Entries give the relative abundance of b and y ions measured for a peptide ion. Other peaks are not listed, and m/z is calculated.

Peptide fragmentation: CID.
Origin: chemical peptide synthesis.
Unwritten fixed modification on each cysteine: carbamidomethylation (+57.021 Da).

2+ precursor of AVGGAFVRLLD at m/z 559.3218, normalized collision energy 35
171.113 = 2 <b2>
228.134 = 1 <b3>
247.129 = 4 <y2>
285.156 = 1 <b4>
308.195 = 1 <y5²⁺>
356.193 = 9 <b5>
360.213 = 4 <y3>
379.719 = 3 <b8²⁺>
381.729 = 1 <y6²⁺>
417.248 = 1 <y7²⁺>
436.261 = 20 <b9²⁺>
445.758 = 1 <y8²⁺>
474.269 = 13 <y9²⁺>
492.803 = 100 <b10²⁺>
503.261 = 13 <b6>
516.314 = 19 <y4>
523.803 = 3 <y10²⁺>
602.330 = 11 <b7>
615.382 = 20 <y5>
758.431 = 11 <b8>
762.451 = 30 <y6>
833.488 = 5 <y7>
871.515 = 22 <b9>
890.509 = 4 <y8>
947.531 = 34 <y9>
984.599 = 2 <b10>
1046.599 = 1 <y10>

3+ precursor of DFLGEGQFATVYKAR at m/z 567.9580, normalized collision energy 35
175.119 = 1 <y1>
246.156 = 1 <y2>
263.103 = 18 <b2>
269.161 = 1 <y4²⁺>
318.695 = 1 <y5²⁺>
369.219 = 1 <y6²⁺>
374.251 = 1 <y3>
376.187 = 9 <b3>
404.737 = 1 <y7²⁺>
433.208 = 2 <b4>
478.272 = 1 <y8²⁺>
537.314 = 1 <y4>
542.301 = 2 <y9²⁺>
562.251 = 3 <b5>
570.812 = 1 <y10²⁺>
619.272 = 1 <b6>
636.383 = 4 <y5>
663.844 = 100 <y12²⁺>
728.859 = 2 <b13²⁺>
737.430 = 2 <y6>
747.331 = 1 <b7>
764.378 = 1 <b14²⁺>
808.468 = 1 <y7>
894.399 = 1 <b8>
955.536 = 1 <y8>
965.436 = 1 <b9>
1066.484 = 1 <b10>
1083.595 = 1 <y9>
1140.616 = 1 <y10>
1328.616 = 1 <b12>

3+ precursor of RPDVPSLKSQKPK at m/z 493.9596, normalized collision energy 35
147.113 = 3 <y1>
185.098 = 6 <b3²⁺>
234.632 = 1 <b4²⁺>
244.166 = 25 <y2>
254.161 = 17 <b2>
283.158 = 3 <b5²⁺>
294.179 = 9 <y5²⁺>
358.227 = 17 <y6²⁺>
369.188 = 66 <b3>
372.261 = 10 <y3>
383.216 = 2 <b7²⁺>
447.264 = 9 <b8²⁺>
458.285 = 17 <y8²⁺>
468.257 = 42 <b4>
500.319 = 5 <y4>
506.811 = 11 <y9²⁺>
554.809 = 8 <b10²⁺>
556.345 = 91 <y10²⁺>
565.309 = 3 <b5>
587.351 = 92 <y5>
613.859 = 20 <y11²⁺>
618.857 = 100 <b11²⁺>
652.341 = 32 <b6>
662.385 = 16 <y12²⁺>
667.383 = 21 <b12²⁺>
715.446 = 28 <y6>
765.425 = 78 <b7>
828.530 = 4 <y7>
893.520 = 15 <b8>
915.562 = 3 <y8>
980.552 = 1 <b9>
1012.615 = 2 <y9>
1108.611 = 1 <b10>
1226.710 = 1 <y11>

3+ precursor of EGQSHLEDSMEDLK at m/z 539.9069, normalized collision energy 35
187.071 = 1 <b2>
188.116 = 1 <y3²⁺>
260.197 = 21 <y2>
270.114 = 3 <b5²⁺>
315.130 = 2 <b3>
318.157 = 11 <y5²⁺>
326.656 = 2 <b6²⁺>
361.673 = 23 <y6²⁺>
375.224 = 19 <y3>
391.177 = 6 <b7²⁺>
402.162 = 2 <b4>
419.187 = 29 <y7²⁺>
448.691 = 2 <b8²⁺>
492.207 = 25 <b9²⁺>
504.266 = 100 <y4>
539.221 = 1 <b5>
557.727 = 5 <b10²⁺>
608.779 = 17 <y10²⁺>
635.307 = 62 <y5>
652.295 = 53 <y11²⁺>
652.305 = 53 <b6>
679.762 = 36 <b12²⁺>
716.325 = 9 <y12²⁺>
722.339 = 47 <y6>
736.304 = 9 <b13²⁺>
781.348 = 3 <b7>
837.366 = 69 <y7>
896.374 = 1 <b8>
966.408 = 9 <y8>
1079.493 = 1 <y9>
1114.447 = 1 <b10>

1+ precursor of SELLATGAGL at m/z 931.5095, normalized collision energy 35
317.182 = 1 <y4>
330.166 = 2 <b3>
418.230 = 25 <y5>
443.250 = 3 <b4>
489.267 = 21 <y6>
514.287 = 10 <b5>
602.351 = 12 <y7>
615.335 = 22 <b6>
672.356 = 19 <b7>
715.435 = 24 <y8>
743.393 = 100 <b8>
800.415 = 56 <b9>
844.477 = 1 <y9>

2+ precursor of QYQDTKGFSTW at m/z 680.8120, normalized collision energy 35
205.097 = 17 <y1>
292.129 = 11 <b2>
306.145 = 8 <y2>
363.184 = 1 <y6²⁺>
393.177 = 12 <y3>
411.193 = 2 <b7²⁺>
413.708 = 6 <y7²⁺>
420.188 = 5 <b3>
471.222 = 8 <y8²⁺>
528.243 = 8 <b9²⁺>
535.215 = 15 <b4>
535.251 = 15 <y9²⁺>
540.245 = 9 <y4>
578.767 = 100 <b10²⁺>
597.267 = 26 <y5>
616.783 = 15 <y10²⁺>
636.262 = 20 <b5>
725.362 = 8 <y6>
764.357 = 22 <b6>
821.379 = 3 <b7>
826.409 = 14 <y7>
941.436 = 11 <y8>
968.447 = 8 <b8>
1055.479 = 4 <b9>
1069.495 = 9 <y9>
1156.527 = 37 <b10>
1232.558 = 2 <y10>

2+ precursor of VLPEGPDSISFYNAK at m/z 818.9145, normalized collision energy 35
310.213 = 1 <b3>
332.193 = 1 <y3>
439.255 = 1 <b4>
495.256 = 1 <y4>
496.277 = 2 <b5>
571.280 = 1 <y10²⁺>
593.329 = 1 <b6>
599.791 = 1 <y11²⁺>
642.325 = 1 <y5>
664.312 = 1 <y12²⁺>
708.356 = 1 <b7>
712.838 = 100 <y13²⁺>
729.357 = 2 <y6>
769.380 = 1 <y14²⁺>
795.388 = 1 <b8>
842.441 = 1 <y7>
908.472 = 1 <b9>
929.473 = 1 <y8>
995.504 = 1 <b10>
1044.500 = 1 <y9>
1141.552 = 2 <y10>
1142.573 = 2 <b11>
1198.574 = 3 <y11>
1305.636 = 1 <b12>
1327.616 = 1 <y12>
1419.679 = 1 <b13>
1424.669 = 3 <y13>
1490.716 = 1 <b14>

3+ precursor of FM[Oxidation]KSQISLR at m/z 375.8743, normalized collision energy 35
144.605 = 1 <y2²⁺>
175.119 = 32 <y1>
188.121 = 3 <y3²⁺>
212.107 = 1 <b3²⁺>
244.663 = 6 <y4²⁺>
255.623 = 3 <b4²⁺>
288.203 = 27 <y2>
295.111 = 10 <b2>
308.692 = 1 <y5²⁺>
319.652 = 6 <b5²⁺>
352.208 = 1 <y6²⁺>
375.235 = 1 <y3>
376.194 = 1 <b6²⁺>
416.256 = 88 <y7²⁺>
419.710 = 2 <b7²⁺>
423.206 = 3 <b3>
476.252 = 1 <b8²⁺>
488.319 = 43 <y4>
489.774 = 100 <y8²⁺>
510.238 = 2 <b4>
616.378 = 2 <y5>
638.297 = 11 <b5>
703.410 = 7 <y6>
751.381 = 1 <b6>
831.505 = 1 <y7>
838.413 = 1 <b7>
951.497 = 1 <b8>

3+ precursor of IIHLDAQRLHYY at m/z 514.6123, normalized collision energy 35
182.081 = 7 <y1>
227.175 = 6 <b2>
296.676 = 1 <b5²⁺>
298.147 = 1 <y4²⁺>
332.195 = 1 <b6²⁺>
345.145 = 12 <y2>
364.234 = 9 <b3>
396.224 = 1 <b7²⁺>
440.227 = 1 <y6²⁺>
474.275 = 1 <b8²⁺>
475.746 = 22 <y7²⁺>
477.318 = 19 <b4>
482.203 = 1 <y3>
530.817 = 3 <b9²⁺>
533.259 = 6 <y8²⁺>
589.801 = 32 <y9²⁺>
592.345 = 7 <b5>
595.287 = 23 <y4>
599.346 = 25 <b10²⁺>
658.331 = 100 <y10²⁺>
663.382 = 1 <b6>
680.878 = 13 <b11²⁺>
714.873 = 8 <y11²⁺>
751.389 = 1 <y5>
791.441 = 1 <b7>
879.447 = 1 <y6>
947.542 = 1 <b8>
950.484 = 1 <y7>
1060.626 = 2 <b9>
1065.511 = 2 <y8>
1178.595 = 1 <y9>

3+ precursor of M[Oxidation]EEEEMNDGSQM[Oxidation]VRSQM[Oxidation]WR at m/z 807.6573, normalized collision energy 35
277.085 = 10 <b2>
361.198 = 2 <y2>
362.166 = 3 <y5²⁺>
406.128 = 22 <b3>
440.216 = 14 <y6²⁺>
489.751 = 6 <y7²⁺>
508.234 = 5 <y3>
535.170 = 13 <b4>
563.268 = 12 <y8²⁺>
636.292 = 2 <y4>
664.213 = 17 <b5>
670.814 = 12 <y10²⁺>
699.324 = 73 <y11²⁺>
723.324 = 4 <y5>
756.838 = 39 <y12²⁺>
795.254 = 45 <b6>
849.824 = 2 <b14²⁺>
879.379 = 85 <y14²⁺>
879.425 = 85 <y6>
893.340 = 4 <b15²⁺>
909.296 = 8 <b7>
957.369 = 4 <b16²⁺>
978.494 = 4 <y7>
1008.422 = 99 <y16²⁺>
1024.323 = 14 <b8>
1030.887 = 1 <b17²⁺>
1072.943 = 100 <y17²⁺>
1081.345 = 14 <b9>
1123.927 = 2 <b18²⁺>
1125.529 = 7 <y8>
1253.588 = 1 <y9>
1397.641 = 1 <y11>
1542.539 = 1 <b13>

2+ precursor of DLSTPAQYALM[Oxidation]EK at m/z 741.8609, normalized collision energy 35
229.118 = 5 <b2>
276.155 = 2 <y2>
316.150 = 4 <b3>
417.198 = 5 <b4>
423.191 = 10 <y3>
449.721 = 1 <y7²⁺>
485.239 = 1 <y8²⁺>
514.251 = 1 <b5>
533.766 = 37 <y9²⁺>
536.275 = 9 <y4>
584.289 = 27 <y10²⁺>
607.312 = 11 <y5>
627.805 = 34 <y11²⁺>
684.347 = 2 <y12²⁺>
713.346 = 3 <b7>
770.375 = 12 <y6>
876.410 = 4 <b8>
898.434 = 6 <y7>
947.447 = 3 <b9>
969.471 = 2 <y8>
1060.531 = 4 <b10>
1066.524 = 100 <y9>
1167.571 = 11 <y10>
1207.566 = 2 <b11>
1254.604 = 7 <y11>
1336.609 = 2 <b12>

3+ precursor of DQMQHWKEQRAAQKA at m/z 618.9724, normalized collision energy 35
209.126 = 3 <y4²⁺>
218.150 = 6 <y2>
244.093 = 18 <b2>
346.208 = 2 <y3>
375.133 = 4 <b3>
386.725 = 20 <y7²⁺>
417.246 = 2 <y4>
451.246 = 9 <y8²⁺>
477.716 = 3 <b7²⁺>
488.283 = 8 <y5>
503.192 = 8 <b4>
515.294 = 14 <y9²⁺>
542.237 = 11 <b8²⁺>
606.267 = 11 <b9²⁺>
640.251 = 9 <b5>
644.384 = 8 <y6>
676.863 = 36 <y11²⁺>
684.317 = 11 <b10²⁺>
719.836 = 4 <b11²⁺>
740.892 = 26 <y12²⁺>
755.354 = 22 <b12²⁺>
772.442 = 6 <y7>
806.412 = 86 <y13²⁺>
819.384 = 100 <b13²⁺>
826.330 = 9 <b6>
870.442 = 2 <y14²⁺>
883.431 = 14 <b14²⁺>
901.485 = 3 <y8>
954.425 = 3 <b7>
1029.580 = 2 <y9>
1083.468 = 5 <b8>
1211.526 = 1 <b9>
1215.659 = 1 <y10>
1352.718 = 1 <y11>

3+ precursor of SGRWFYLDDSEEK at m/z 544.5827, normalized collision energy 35
203.103 = 1 <y3²⁺>
244.124 = 1 <b4²⁺>
246.619 = 1 <y4²⁺>
276.155 = 5 <y2>
301.162 = 2 <b3>
304.132 = 8 <y5²⁺>
317.658 = 4 <b5²⁺>
361.646 = 5 <y6²⁺>
399.190 = 24 <b6²⁺>
405.198 = 2 <y3>
418.188 = 27 <y7²⁺>
455.732 = 54 <b7²⁺>
487.241 = 7 <b4>
492.230 = 9 <y4>
499.719 = 12 <y8²⁺>
513.246 = 27 <b8²⁺>
570.759 = 5 <b9²⁺>
573.253 = 1 <y9²⁺>
607.257 = 22 <y5>
614.275 = 3 <b10²⁺>
634.310 = 17 <b5>
666.293 = 1 <y10²⁺>
678.796 = 4 <b11²⁺>
722.284 = 100 <y6>
743.318 = 6 <b12²⁺>
744.344 = 2 <y11²⁺>
772.854 = 2 <y12²⁺>
797.373 = 29 <b6>
835.368 = 41 <y7>
910.457 = 4 <b7>
998.431 = 5 <y8>
1025.484 = 1 <b8>
1140.511 = 1 <b9>
1145.500 = 1 <y9>
1227.543 = 1 <b10>
1487.680 = 1 <y11>